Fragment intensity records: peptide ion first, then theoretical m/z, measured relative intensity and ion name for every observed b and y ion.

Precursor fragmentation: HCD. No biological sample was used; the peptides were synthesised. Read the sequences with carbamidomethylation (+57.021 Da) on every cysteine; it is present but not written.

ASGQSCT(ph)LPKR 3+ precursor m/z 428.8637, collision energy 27
159.076(64) (b2)
175.119(50) (y1)
303.214(9) (y2)
400.267(100) (y3)
471.217(64) (y7++)
513.351(24) (y4)
563.757(90) (y9++)
607.273(49) (y10++)
941.427(32) (y7)

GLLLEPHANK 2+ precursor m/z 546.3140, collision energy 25
147.113(4) (y1)
171.113(31) (b2)
261.156(7) (y2)
283.656(2) (y5++)
284.197(76) (b3)
332.193(9) (y3)
348.177(1) (y6++)
397.281(16) (b4)
404.719(14) (y7++)
461.261(81) (y8++)
469.252(7) (y4)
517.803(4) (y9++)
526.324(13) (b5)
566.305(100) (y5)
695.347(59) (y6)
760.435(3) (b7)
808.431(81) (y7)
831.472(5) (b8)
921.515(30) (y8)
945.515(3) (b9)

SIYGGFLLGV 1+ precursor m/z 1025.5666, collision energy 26
288.192(8) (y3)
401.276(12) (y4)
478.230(10) (b5)
548.344(12) (y5)
625.298(69) (b6)
662.387(10) (y7)
738.382(100) (b7)
825.451(42) (y8)
851.466(50) (b8)
908.488(19) (b9)

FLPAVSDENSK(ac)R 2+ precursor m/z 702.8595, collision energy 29
175.119(3) (y1)
261.160(10) (b2)
429.250(2) (b4)
432.257(3) (y3)
488.738(2) (y8++)
528.318(2) (b5)
546.299(6) (y4)
572.783(100) (y10++)
629.325(2) (y11++)
675.342(13) (y5)
790.369(11) (y6)
877.401(55) (y7)
976.469(32) (y8)
1047.506(16) (y9)
1144.559(32) (y10)

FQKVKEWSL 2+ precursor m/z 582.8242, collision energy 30
132.102(11) (y1)
219.134(30) (y2)
276.134(55) (b2)
404.229(6) (b3)
405.213(6) (y3)
445.261(11) (y7++)
473.761(12) (b7++)
503.298(24) (b4)
509.290(11) (y8++)
517.277(22) (b8++)
534.256(2) (y4)
631.393(2) (b5)
662.351(26) (y5)
760.435(9) (b6)
761.419(36) (y6)
889.514(100) (y7)
946.515(13) (b7)
1017.573(5) (y8)
1033.547(4) (b8)

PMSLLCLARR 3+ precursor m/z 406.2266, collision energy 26
175.119(6) (y1)
229.101(6) (b2)
394.732(4) (y6++)
451.274(5) (y7++)
494.790(100) (y8++)
560.310(88) (y9++)

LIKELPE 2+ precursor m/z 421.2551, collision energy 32
148.060(5) (y1)
227.175(7) (b2)
245.113(100) (y2)
355.270(4) (b3)
358.197(15) (y3)
364.713(3) (y6++)
484.313(37) (b4)
597.397(18) (b5)
615.335(35) (y5)
728.419(10) (y6)

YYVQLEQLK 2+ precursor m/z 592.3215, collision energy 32
147.113(14) (y1)
260.197(17) (y2)
327.134(88) (b2)
379.724(1) (y6++)
388.255(22) (y3)
426.202(8) (b3)
429.258(4) (y7++)
510.790(1) (y8++)
517.298(26) (y4)
554.261(3) (b4)
630.382(50) (y5)
667.345(1) (b5)
758.441(43) (y6)
796.388(1) (b6)
857.509(100) (y7)
924.446(1) (b7)
1020.572(18) (y8)

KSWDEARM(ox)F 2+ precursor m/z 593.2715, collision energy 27
216.134(27) (b2)
313.122(6) (y2)
402.214(9) (b3)
437.214(6) (b7++)
469.223(6) (y3)
485.708(3) (y7++)
510.732(15) (b8++)
517.241(30) (b4)
540.260(24) (y4)
646.283(6) (b5)
669.302(42) (y5)
717.320(3) (b6)
784.329(36) (y6)
873.421(3) (b7)
970.409(55) (y7)
1057.441(100) (y8)

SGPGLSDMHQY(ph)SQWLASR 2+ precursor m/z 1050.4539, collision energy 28
175.119(9) (y1)
262.151(7) (y2)
299.135(5) (b4)
333.188(20) (y3)
412.219(9) (b5)
446.272(16) (y4)
614.278(6) (b7)
632.352(18) (y5)
760.410(6) (y6)
801.332(7) (y12++)
844.848(32) (y13++)
847.442(18) (y7)
882.377(26) (b9)
978.427(100) (y16++)
1006.938(20) (y17++)
1090.472(8) (y8)
1218.530(19) (y9)
1355.589(27) (y10)
1486.630(23) (y11)
1601.657(8) (y12)
1688.689(17) (y13)